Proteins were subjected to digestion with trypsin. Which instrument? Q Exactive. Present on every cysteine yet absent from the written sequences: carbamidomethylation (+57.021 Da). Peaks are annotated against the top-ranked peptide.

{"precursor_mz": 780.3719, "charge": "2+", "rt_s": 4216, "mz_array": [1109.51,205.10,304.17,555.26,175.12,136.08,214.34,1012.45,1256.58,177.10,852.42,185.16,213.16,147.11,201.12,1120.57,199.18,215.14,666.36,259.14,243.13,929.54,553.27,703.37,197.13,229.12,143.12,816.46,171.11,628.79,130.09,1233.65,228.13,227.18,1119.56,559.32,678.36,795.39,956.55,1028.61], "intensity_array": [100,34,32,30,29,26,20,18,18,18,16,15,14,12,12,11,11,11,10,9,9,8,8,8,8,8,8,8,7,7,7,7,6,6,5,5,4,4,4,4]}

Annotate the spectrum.
175.12 y1+ +R | 553.27 y5+ | 666.36 y6+ +I | 795.39 y7+ +E | 852.42 y8+ +G | 1012.45 y9+ +C | 1109.51 y10+ +P | 555.26 y10++ | 1256.58 y11+ +F | 628.79 y11++ | 205.10 b2+ +GF | 304.17 b3+ +V | 259.14 y2-NH3+ | 177.10 a2+ | 215.14 int(EI-CO) | 243.13 int(EI) | 136.08 imm(Y)

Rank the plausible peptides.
{"GFVFPCGEIYGGTR": "high"}

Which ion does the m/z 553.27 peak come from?
For m/z 553.27, the assignment is y5+: the last 5 residues (YGGTR), charge 1+.

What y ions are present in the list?
y1, y5, y6, y7, y8, y9, y10 and y11.

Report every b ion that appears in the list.
b2 and b3.

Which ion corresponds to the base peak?
That's y10+ at m/z 1109.51, in other words the last 10 residues (PCGEIYGGTR), charge 1+.